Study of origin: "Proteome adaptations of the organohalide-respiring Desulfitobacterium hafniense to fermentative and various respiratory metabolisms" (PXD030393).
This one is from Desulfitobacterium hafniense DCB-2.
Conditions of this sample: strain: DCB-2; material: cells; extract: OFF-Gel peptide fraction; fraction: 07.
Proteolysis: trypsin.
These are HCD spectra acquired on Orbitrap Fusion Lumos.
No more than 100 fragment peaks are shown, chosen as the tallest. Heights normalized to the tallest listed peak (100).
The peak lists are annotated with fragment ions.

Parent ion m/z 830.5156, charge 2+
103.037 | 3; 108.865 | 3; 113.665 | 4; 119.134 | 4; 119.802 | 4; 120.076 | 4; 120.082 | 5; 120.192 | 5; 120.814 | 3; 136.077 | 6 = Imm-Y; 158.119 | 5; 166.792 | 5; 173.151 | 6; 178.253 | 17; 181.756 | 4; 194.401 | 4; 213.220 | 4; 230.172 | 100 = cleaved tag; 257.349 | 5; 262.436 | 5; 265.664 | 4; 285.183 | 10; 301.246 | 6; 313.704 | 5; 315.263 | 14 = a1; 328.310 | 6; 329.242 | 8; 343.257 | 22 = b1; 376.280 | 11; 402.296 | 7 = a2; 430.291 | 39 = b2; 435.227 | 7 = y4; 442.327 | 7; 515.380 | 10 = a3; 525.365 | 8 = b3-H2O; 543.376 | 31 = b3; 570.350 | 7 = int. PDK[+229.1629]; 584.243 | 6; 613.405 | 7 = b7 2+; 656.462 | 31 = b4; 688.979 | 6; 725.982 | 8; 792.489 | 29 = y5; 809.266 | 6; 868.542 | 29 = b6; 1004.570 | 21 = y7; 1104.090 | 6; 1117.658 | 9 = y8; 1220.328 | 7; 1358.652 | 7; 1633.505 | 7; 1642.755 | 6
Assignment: [+229.1629]-LSLLPDK[+229.1629]PGVY
Confidence: confident
Lower-ranked matches: -
Modifications: a TMT 6/10/11-plex tag on the N-terminus and a TMT 6/10/11-plex tag on K7
Intensity explained: 65%
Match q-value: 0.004
Source protein: UvrABC system protein C (uvrC, Q24WC0)
Order taken from the database: P5-D6, P8-Y11